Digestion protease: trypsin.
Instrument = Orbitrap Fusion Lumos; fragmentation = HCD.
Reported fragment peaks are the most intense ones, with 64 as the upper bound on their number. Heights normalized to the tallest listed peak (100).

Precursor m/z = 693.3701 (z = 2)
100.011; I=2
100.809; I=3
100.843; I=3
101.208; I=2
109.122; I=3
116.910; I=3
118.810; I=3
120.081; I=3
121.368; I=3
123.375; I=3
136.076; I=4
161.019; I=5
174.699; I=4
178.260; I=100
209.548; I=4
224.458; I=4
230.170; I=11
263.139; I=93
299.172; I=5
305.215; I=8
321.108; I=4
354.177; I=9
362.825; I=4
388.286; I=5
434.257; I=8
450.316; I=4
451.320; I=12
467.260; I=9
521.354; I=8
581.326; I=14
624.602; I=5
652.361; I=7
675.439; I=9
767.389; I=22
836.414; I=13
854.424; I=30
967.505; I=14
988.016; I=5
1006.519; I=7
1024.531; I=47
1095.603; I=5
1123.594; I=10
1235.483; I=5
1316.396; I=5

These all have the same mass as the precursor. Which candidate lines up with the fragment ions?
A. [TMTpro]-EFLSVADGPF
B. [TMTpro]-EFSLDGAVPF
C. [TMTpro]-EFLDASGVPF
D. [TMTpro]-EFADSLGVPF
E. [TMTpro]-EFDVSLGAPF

D
Ion matches (b and y): 4 for A, 5 for B, 6 for C, 9 for D and 4 for E.

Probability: 99%
Peak assignments:
y(2) 263.139
b(1) 434.257
b(2) 581.326
b(3) 652.361
b(4) 767.389
b(5) 854.424
b(6) 967.505
b(7) 1024.531
b(8) 1123.594
b(5)-H2O 836.414
b(7)-H2O 1006.519
a(8) 1095.603
immonium F 120.081
intact tag 305.215